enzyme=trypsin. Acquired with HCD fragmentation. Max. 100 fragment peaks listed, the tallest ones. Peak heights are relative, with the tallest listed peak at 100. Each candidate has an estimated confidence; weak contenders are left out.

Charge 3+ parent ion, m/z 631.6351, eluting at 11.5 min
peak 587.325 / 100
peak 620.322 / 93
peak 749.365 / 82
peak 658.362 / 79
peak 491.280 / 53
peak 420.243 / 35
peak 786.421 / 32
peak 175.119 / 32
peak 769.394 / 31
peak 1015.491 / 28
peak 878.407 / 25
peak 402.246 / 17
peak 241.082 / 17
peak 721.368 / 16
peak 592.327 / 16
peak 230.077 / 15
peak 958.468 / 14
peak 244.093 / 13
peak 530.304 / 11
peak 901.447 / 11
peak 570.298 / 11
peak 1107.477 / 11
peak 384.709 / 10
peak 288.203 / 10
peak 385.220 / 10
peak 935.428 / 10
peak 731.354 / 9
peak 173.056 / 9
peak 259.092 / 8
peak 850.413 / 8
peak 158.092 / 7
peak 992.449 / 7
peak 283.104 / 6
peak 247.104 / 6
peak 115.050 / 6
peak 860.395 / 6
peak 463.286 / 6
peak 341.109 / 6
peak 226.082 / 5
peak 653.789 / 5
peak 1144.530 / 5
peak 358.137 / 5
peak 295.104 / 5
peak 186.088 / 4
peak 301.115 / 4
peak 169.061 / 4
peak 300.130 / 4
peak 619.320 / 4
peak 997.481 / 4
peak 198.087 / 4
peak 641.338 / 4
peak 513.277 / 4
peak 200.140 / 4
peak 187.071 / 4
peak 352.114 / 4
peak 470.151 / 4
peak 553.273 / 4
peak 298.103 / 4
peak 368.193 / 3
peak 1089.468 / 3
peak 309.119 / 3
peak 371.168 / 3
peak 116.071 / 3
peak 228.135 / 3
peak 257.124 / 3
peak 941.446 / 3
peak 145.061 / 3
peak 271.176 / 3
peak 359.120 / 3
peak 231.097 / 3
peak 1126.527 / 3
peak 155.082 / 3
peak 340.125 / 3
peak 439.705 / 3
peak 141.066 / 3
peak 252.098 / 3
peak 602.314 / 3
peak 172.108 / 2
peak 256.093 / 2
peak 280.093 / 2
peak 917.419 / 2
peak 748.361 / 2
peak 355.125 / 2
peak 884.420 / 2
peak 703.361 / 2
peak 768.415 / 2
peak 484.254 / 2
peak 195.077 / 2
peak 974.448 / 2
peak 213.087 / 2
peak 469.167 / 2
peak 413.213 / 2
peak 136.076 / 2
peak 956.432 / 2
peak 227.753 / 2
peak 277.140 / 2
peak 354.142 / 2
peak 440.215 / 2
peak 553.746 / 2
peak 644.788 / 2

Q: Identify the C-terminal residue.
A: Arginine (R).

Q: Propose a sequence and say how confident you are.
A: [TMTpro]-DAEEEGGDQAGQNIR, confident

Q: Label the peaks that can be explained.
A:
mz,ion
115.050,int(GG)
145.061,int(GD-CO)
158.092,y1-NH3
169.061,int(EG-H2O)
173.056,int(GD)
175.119,y1
186.088,int(GQ)
187.071,int(EG)
200.140,int(NI-CO)
228.135,int(NI)
230.077,int(GGD)
231.097,int(EE-CO)
241.082,int(EE-H2O)
244.093,int(DQ)
257.124,int(QAG)
259.092,int(EE)
271.176,y2-NH3
288.203,y2
300.130,int(GQN)
301.115,int(GDQ)
358.137,int(GGDQ)
359.120,int(EGGD)
371.168,int(AGQN)
385.220,y3-NH3
402.246,y3
413.213,int(GQNI)
420.243,b1
463.286,a2
491.280,b2
513.277,y4-NH3
530.304,y4
570.298,y5-NH3
587.325,y5
592.327,a3
602.314,b3-H2O
620.322,b3
641.338,y6-NH3
658.362,y6
721.368,a4
731.354,b4-H2O
749.365,b4
769.394,y7-NH3
786.421,y7
850.413,a5
860.395,b5-H2O
878.407,b5
884.420,y8-NH3
901.447,y8
917.419,b6-H2O
935.428,b6
941.446,y9-NH3
958.468,y9
974.448,b7-H2O
992.449,b7
997.481,y10-H2O
1015.491,y10
1089.468,b8-H2O
1107.477,b8
1126.527,y11-H2O
1144.530,y11